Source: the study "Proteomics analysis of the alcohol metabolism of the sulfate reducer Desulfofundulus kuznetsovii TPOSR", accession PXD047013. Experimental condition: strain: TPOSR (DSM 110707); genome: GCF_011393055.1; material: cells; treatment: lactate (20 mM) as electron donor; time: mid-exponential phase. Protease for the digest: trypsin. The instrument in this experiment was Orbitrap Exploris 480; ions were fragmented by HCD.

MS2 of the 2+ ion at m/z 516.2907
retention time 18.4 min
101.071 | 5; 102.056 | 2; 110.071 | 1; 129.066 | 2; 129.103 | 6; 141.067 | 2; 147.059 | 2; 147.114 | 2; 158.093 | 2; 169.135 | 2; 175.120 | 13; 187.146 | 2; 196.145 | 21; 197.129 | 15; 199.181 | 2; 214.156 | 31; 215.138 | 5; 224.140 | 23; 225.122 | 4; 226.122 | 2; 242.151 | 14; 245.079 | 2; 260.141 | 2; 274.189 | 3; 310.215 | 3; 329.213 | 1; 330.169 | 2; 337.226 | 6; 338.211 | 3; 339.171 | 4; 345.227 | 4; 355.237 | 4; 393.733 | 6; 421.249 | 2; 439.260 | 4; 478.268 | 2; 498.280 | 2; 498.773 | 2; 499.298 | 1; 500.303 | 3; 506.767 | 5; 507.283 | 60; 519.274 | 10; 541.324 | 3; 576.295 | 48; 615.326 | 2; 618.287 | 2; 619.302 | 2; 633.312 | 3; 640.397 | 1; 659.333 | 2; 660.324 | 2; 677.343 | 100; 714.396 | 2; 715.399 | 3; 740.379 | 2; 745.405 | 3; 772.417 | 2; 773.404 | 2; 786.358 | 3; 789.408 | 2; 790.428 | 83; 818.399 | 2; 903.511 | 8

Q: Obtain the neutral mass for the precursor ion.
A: In daltons, 1030.567, from (m/z − 1.00728) × 2.

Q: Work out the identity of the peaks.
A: y1 175.120 | y2 274.189 | y3 345.227 | y4 519.274 | y4++ 260.141 | y5 576.295 | y6 677.343 | y6++ 339.171 | y7 790.428 | y8 903.511 | b2 242.151 | b3 355.237 | y1-NH3 158.093 | y6-H2O 659.333 | y6-H2O++ 330.169 | y7-H2O 772.417 | y7-NH3 773.404 | b2-H2O 224.140 | b2-NH3 225.122 | b3-H2O 337.226 | b3-NH3 338.211 | b4-NH3 439.260 | b7-H2O 740.379 | a1 101.071 | a2 214.156 | prec-H2O++ 507.283 | int IT-CO 187.146 | int IT-H2O 197.129 | int IT 215.138

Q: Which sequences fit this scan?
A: QLITGC(pam)AVR (99%)

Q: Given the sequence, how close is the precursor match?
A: Theoretical m/z = 516.2870, thus error = +7.3 ppm.

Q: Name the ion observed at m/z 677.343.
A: m/z 677.343 is assigned as y6, that is, the last 6 residues (TGCAVR), charge 1+.

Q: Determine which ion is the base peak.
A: m/z 677.343, ion y6, the last 6 residues (TGCAVR), charge 1+.

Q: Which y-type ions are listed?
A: y1, y2, y3, y4, y5, y6, y7 and y8.